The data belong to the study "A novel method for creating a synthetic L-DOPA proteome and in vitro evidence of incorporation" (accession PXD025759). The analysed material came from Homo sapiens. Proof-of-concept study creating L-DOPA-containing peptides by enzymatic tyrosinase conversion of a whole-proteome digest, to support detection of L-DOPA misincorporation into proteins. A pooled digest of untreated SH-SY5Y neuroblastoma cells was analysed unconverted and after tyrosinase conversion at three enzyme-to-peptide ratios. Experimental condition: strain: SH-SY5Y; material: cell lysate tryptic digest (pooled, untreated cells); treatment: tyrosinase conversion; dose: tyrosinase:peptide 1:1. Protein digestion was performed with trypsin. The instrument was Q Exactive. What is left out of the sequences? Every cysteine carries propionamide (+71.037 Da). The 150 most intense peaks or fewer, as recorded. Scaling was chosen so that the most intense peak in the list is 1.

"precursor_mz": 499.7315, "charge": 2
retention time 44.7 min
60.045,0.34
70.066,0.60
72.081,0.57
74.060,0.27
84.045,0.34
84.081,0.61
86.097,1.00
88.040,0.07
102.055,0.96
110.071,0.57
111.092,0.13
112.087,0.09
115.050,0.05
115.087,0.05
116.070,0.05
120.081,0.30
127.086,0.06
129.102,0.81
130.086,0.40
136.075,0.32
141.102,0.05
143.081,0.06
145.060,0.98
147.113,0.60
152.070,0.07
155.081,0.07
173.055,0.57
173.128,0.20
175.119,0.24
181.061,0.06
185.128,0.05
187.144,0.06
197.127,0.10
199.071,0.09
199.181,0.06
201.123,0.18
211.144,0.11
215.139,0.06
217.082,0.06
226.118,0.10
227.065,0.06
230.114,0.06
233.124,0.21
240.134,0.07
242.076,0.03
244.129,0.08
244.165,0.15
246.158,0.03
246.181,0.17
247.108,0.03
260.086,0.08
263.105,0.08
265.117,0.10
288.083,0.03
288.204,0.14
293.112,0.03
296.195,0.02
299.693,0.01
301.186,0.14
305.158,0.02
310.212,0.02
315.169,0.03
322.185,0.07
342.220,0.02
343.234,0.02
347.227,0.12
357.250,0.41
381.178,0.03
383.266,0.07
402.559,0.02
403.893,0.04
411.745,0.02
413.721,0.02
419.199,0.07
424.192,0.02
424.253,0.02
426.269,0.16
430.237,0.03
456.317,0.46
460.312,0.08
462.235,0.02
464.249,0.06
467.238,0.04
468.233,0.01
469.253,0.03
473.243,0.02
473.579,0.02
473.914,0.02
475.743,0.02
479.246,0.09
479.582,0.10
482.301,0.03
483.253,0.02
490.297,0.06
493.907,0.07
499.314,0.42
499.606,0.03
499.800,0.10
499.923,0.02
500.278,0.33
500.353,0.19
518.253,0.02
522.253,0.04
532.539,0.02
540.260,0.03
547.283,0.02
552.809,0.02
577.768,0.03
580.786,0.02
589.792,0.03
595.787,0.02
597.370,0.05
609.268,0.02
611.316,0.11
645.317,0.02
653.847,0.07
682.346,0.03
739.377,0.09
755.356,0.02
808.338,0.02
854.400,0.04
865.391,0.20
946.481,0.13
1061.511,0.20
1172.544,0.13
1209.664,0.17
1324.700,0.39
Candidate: SGDGAFYGPK (secure)
PTMs: none
Error: -2.1 ppm
Share of listed intensity explained: 31%
Bonds covered: 7 of 9
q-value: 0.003
Peptide ends: one end was not made by the enzyme
Fragment annotation:
60.045 → a1
70.066 → Imm-P
84.081 → Imm-K-NH3
88.040 → Imm-D
120.081 → Imm-F
129.102 → y1-H2O
130.086 → y1-NH3
136.075 → Imm-Y
145.060 → b2
147.113 → y1
242.076 → b3-H2O
244.165 → y2
260.086 → b3
301.186 → y3
464.249 → y4
611.316 → y5
739.377 → y7
854.400 → y8